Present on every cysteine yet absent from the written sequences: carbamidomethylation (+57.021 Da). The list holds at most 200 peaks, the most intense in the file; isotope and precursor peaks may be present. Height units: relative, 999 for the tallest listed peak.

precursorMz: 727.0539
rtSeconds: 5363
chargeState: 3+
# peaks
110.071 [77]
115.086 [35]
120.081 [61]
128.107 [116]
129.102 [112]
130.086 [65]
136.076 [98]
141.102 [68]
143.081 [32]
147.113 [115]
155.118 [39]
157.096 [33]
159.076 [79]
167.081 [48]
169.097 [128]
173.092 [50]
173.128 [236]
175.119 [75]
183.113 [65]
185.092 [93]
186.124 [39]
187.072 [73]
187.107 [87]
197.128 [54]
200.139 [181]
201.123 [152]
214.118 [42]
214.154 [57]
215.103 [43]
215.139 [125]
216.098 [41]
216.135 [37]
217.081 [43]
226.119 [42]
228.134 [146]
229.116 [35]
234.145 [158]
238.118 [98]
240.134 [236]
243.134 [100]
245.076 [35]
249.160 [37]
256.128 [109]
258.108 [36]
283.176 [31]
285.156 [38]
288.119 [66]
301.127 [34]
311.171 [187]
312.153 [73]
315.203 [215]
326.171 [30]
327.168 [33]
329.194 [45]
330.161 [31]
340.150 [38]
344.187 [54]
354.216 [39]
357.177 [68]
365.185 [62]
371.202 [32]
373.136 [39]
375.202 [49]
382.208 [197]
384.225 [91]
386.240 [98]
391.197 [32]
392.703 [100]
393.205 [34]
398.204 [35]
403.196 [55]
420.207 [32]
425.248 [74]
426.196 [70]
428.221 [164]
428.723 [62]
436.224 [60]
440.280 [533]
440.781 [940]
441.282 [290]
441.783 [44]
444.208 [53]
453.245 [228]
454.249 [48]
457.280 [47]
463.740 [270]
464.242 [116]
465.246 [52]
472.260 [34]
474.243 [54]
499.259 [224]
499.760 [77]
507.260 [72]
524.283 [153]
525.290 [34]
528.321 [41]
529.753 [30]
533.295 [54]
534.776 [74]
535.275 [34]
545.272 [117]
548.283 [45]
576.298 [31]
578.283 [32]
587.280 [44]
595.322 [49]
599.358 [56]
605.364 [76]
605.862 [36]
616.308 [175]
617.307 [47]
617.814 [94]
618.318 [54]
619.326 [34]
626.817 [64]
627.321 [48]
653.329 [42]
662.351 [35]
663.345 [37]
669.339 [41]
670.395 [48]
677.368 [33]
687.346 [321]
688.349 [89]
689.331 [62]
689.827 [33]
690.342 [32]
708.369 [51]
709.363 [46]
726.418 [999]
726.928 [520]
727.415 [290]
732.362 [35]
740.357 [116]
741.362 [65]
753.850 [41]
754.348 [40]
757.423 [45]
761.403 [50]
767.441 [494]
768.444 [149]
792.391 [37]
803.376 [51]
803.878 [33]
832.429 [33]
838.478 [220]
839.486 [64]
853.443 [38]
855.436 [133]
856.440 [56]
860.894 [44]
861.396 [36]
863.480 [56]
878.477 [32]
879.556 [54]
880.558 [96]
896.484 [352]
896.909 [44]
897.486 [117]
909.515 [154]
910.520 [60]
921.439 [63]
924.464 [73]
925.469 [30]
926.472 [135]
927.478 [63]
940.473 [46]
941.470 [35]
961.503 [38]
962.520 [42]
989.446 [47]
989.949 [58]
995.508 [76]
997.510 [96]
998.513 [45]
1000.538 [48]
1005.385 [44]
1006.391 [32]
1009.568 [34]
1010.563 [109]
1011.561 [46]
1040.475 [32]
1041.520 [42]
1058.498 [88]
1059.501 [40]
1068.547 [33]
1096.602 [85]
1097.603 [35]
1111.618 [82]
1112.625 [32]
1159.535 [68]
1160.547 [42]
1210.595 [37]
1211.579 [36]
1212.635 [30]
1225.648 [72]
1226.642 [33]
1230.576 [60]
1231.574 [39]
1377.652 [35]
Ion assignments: y1 +K 147.113; y3 +PA 315.203; y4 +A 386.240; y5 +A 457.280; y8 +AAA 670.395; y9 +P 767.441; y9(2+) 384.225; y10 +A 838.478; y11 +A 909.515; y12 +T 1010.563; y13 +T 1111.618; y23(2+) 962.520; b2 +PS 185.092; b3 +A 256.128; b4 +F 403.196; b6 +AA 545.272; b7 +A 616.308; b8 +A 687.346; b10 +PA 855.436; b11 +A 926.472; b12 +A 997.510; b13 +A 1068.547; y1-H2O 129.102; y1-NH3 130.086; y2-H2O 200.139; y2-NH3 201.123; b2-H2O 167.081; b3-H2O 238.118; b8-H2O 669.339; a2 157.096; a3 228.134; a4 375.202; internal AAA 214.118; internal AAP 240.134; internal AAAA 285.156; internal AAAP 311.171; internal PAAAA 382.208; internal PAAAAA 453.245; imm(F) 120.081; internal PAAAAA M+1 454.249; b7 M+1 617.307; b8 M+1 688.349; y9 M+1 768.444; y10 M+1 839.486; b10 M+1 856.440; y11 M+1 910.520; b11 M+1 927.478; b12 M+1 998.513; y12 M+1 1011.561; y13 M+1 1112.625
Call: PSAFAAAAPAAAATTAAPAAAAAPAK
Confidence: 0.99
Monoisotopic mass: 2178.1433 Da | Observed mass: 2178.140 Da | Specificity: one end was not made by the enzyme

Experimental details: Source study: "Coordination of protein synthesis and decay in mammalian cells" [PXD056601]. This sample is of Mus musculus origin. Digestion protease: trypsin. For these measurements the instrument was Orbitrap Exploris 480 and fragmentation was done by HCD.